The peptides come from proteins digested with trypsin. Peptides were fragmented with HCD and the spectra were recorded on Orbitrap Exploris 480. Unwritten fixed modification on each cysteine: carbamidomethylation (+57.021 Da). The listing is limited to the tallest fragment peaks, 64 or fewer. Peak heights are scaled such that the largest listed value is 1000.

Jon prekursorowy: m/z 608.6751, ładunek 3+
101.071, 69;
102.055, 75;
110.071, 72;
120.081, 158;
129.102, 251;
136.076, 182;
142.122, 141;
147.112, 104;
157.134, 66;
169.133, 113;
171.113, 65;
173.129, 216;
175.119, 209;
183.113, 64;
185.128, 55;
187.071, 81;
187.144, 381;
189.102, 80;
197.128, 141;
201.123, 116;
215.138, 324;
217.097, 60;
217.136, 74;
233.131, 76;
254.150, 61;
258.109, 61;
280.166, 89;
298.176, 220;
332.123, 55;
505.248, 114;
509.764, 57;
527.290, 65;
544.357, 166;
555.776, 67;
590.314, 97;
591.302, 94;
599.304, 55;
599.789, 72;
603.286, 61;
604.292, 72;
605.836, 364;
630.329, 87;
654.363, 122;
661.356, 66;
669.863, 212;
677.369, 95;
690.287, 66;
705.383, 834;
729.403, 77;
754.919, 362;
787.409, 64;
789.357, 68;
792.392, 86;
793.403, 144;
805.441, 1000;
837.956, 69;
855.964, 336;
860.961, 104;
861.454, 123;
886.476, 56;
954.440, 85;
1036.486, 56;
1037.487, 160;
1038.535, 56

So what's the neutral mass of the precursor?
It comes to 1823.003 Da, via (m/z − 1.00728) × 3.

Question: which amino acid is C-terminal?
R, that is, arginine.

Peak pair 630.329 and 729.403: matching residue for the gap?
The interval measures 99.074 and matches valine (V), residue mass 99.068.

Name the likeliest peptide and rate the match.
LTTVAQPIRDVGQQAAR [very strong, 99%]

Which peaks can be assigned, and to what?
{"101.071": "Q immonium", "171.113": "internal-VA", "173.129": "internal-TV-CO", "175.119": "y1", "183.113": "internal-TV-H2O", "187.144": "a2", "197.128": "b2-H2O", "201.123": "internal-TV", "215.138": "b2", "298.176": "b3-H2O", "605.836": "y11++", "630.329": "y6", "661.356": "y12-NH3++", "669.863": "y12++", "705.383": "y13++", "729.403": "y7", "754.919": "y14++", "805.441": "y15++", "855.964": "y16++"}

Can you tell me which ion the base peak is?
m/z 805.441 = y15++; the last 15 residues (TVAQPIRDVGQQAAR), charge 2+.